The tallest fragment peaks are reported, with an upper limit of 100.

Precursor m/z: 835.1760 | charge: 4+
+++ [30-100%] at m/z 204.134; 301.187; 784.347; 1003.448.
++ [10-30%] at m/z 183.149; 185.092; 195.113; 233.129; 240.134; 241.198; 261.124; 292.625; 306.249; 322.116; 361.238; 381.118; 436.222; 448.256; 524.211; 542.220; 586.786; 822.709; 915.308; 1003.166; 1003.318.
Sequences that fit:
* TTDHSLEKPYIDALIKEWQMYLDVFPGK (60%)
Ions assigned: 185.092: b2-H2O, 204.134: y2, 233.129: int(PY-CO), 261.124: int(PY), 301.187: y3, 448.256: y4, 524.211: b5-H2O, 542.220: b5, 586.786: b10(2+), 784.347: b7

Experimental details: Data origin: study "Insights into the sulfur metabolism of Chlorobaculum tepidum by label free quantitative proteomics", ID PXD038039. The sample material stems from Chlorobaculum tepidum TLS. Sample conditions: material: whole cell lysate; time: 40 hours post incubation. The proteins were cleaved with trypsin. MS2 fragmentation method: HCD.